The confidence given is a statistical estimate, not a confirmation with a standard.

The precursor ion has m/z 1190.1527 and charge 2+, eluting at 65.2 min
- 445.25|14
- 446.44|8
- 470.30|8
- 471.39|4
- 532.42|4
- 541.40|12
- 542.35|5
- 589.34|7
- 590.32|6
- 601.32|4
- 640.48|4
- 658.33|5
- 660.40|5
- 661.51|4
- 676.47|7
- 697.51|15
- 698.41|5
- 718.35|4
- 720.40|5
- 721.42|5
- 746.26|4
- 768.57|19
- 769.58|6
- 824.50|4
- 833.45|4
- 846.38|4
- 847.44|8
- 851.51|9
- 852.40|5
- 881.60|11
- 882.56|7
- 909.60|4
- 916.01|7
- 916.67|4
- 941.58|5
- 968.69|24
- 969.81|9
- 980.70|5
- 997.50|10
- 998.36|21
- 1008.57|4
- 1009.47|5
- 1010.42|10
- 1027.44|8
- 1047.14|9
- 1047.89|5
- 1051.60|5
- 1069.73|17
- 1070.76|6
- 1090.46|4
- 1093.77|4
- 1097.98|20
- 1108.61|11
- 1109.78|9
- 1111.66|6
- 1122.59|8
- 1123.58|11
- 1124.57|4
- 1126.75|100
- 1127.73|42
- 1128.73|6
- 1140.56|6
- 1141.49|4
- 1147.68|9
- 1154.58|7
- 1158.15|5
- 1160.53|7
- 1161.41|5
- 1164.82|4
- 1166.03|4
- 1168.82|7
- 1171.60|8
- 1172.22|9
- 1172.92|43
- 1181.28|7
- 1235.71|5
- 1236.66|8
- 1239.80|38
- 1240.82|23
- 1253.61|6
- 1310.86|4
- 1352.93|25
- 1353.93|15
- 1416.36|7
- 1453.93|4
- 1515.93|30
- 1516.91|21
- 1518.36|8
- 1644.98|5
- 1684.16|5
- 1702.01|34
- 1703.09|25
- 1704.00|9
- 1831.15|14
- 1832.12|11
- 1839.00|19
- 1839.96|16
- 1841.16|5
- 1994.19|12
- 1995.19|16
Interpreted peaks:
y5: 541.40
y6 +R: 697.51
y7 +A: 768.57
y8 +I: 881.60
y9 +S: 968.69
y10 +T: 1069.73
y11 +G: 1126.75
y12 +L: 1239.80
y13 +L: 1352.93
y14 +Y: 1515.93
y15 +E: 1644.98
y16 +G: 1702.01
y16++: 851.51
y17 +E: 1831.15
y18 +Y: 1994.19
y18++: 997.50
y19++ +V: 1047.14
y20++ +T: 1097.98
b9: 1027.44
b10 +L: 1140.56
b11 +L: 1253.61
b17: 1839.00
b5-NH3: 532.42
b6-H2O: 660.40
b7-NH3: 718.35
b8-H2O: 846.38
b8-NH3: 847.44
b9-H2O: 1009.47
b9-NH3: 1010.42
b10-H2O: 1122.59
b10-NH3: 1123.58
b11-H2O: 1235.71
b11-NH3: 1236.66
precursor-H2O++: 1181.28
y5 M+1: 542.35
y6 M+1: 698.41
y7 M+1: 769.58
y8 M+1: 882.56
y9 M+1: 969.81
y10 M+1: 1070.76
b10-NH3 M+1: 1124.57
y11 M+1: 1127.73
b10 M+1: 1141.49
y12 M+1: 1240.82
y13 M+1: 1353.93
y14 M+1: 1516.91
y16 M+1: 1703.09
y17 M+1: 1832.12
b17 M+1: 1839.96
y18 M+1: 1995.19
Top candidate: ANTVYEGEYLLGTSIARPLIAK
Probability correct: 0.99
Modifications: none; Calculated monoisotopic mass: 2378.2846 Da; Mass error: +2.6 ppm; Bond coverage: 16 of 21; Measured neutral mass: 2378.291 Da; Order not shown by the fragments: A1-N2, P18-K22

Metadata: Sample organism: Acidithiobacillus caldus. Acetone-precipitated proteins dissolved in urea/thiourea, reduced with DTT, alkylated with iodoacetamide, digested with LysC then trypsin, desalted on STAGE tips; nano-LC with a 180 min gradient, Orbitrap MS/MS, positive mode, data-dependent acquisition. Protein digestion was performed with trypsin. Measured on LTQ Orbitrap Elite (CID). Fragment masses are of low resolution, good to about 0.5 m/z.